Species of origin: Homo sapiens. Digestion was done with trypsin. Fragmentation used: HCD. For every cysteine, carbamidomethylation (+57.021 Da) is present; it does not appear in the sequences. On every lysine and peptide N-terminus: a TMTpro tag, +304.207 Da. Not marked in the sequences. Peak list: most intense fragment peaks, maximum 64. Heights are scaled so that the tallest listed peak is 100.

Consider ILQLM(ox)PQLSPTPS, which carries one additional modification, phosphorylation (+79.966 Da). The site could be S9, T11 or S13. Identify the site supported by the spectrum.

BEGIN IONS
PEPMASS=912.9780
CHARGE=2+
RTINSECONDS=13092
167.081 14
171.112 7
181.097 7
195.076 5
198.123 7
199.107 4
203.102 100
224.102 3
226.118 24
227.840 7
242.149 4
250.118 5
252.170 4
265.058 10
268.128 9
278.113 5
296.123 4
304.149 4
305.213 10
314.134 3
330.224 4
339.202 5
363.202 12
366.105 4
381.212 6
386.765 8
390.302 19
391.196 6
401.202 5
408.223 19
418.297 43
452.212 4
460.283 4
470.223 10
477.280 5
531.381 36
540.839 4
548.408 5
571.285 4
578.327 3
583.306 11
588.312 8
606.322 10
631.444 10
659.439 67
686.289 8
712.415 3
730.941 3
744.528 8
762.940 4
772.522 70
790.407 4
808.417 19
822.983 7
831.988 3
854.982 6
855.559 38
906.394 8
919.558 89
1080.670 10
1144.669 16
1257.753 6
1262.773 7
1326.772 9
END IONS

y3 at 304.149 and y4 at 401.202 can be matched with the modification on S9, but not with it on T11. What is seen for y2 at 203.102, y3 at 304.149 and y4 at 401.202 fits S9 and does not fit S13. It is on S9, making the peptide ILQLM(ox)PQLS(ph)PTPS.

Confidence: 0.99
Fragment assignments: 203.102 = y2, 304.149 = y3, 401.202 = y4, 906.394 = y8, 418.297 = b1, 531.381 = b2, 659.439 = b3, 772.522 = b4, 919.558 = b5, 1144.669 = b7, 1257.753 = b8, 470.223 = y5-H3PO4, 583.306 = y6-H3PO4, 808.417 = y8-H3PO4, 855.559 = b5-CH4SO, 1080.670 = b7-CH4SO, 1326.772 = b9-H3PO4, 390.302 = a1, 631.444 = a3, 744.528 = a4, 171.112 = internal-PT-CO, 181.097 = internal-PT-H2O, 198.123 = internal-PQ-CO, 199.107 = internal-PT, 226.118 = internal-PQ, 242.149 = internal-LQ, 265.058 = internal-S(ph)P, 339.202 = internal-PQL, 366.105 = internal-S(ph)PT, 305.213 = cleaved tag